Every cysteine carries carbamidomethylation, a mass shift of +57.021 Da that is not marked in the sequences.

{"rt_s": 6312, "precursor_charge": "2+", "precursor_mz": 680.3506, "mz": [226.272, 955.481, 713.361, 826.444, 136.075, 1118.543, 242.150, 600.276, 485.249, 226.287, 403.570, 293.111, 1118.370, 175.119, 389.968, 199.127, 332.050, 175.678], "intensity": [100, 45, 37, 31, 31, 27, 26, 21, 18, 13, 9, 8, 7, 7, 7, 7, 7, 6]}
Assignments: y1+ 175.119, y3+ 485.249, y4+ 600.276, y5+ 713.361, y6+ 826.444, y7+ 955.481, y8+ 1118.543, b3+ 242.150, int YE 293.111, immonium Y 136.075
Possible sequences:
1) GALYEIIDFYR (prob. 99%)
Modified residues: none | Calculated mass: 1358.6871 Da | Backbone bonds with an ion: 7 of 10 | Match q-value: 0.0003 | Protein: CoA carboxyltransferase N-terminal domain-containing protein (CHLRE_12g484000v5, A0A2K3D1L8) | Protein's organism: Chlamydomonas reinhardtii | Residues the ladder does not order: G1-L3, F9-Y10

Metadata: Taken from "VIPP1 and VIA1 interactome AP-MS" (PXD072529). Species in the dataset: Synechocystis sp. PCC 6803 and Chlamydomonas reinhardtii. The study identifies interaction partners of the chloroplast protein VIA1 and the thylakoid remodelling factor VIPP1, using FLAG and anti-VIPP1 co-immunoprecipitation with mass spectrometry in Chlamydomonas reinhardtii under standard and high light, in wild type and via1 backgrounds, with bead-only or untagged controls. A FLAG IP of a tagged VIA1 ortholog in Synechocystis sp. PCC 6803 tests conservation. Recorded for this sample: extract: co-immunoprecipitation eluate, in-gel trypsin digest. Proteolysis was carried out with trypsin. These are HCD spectra.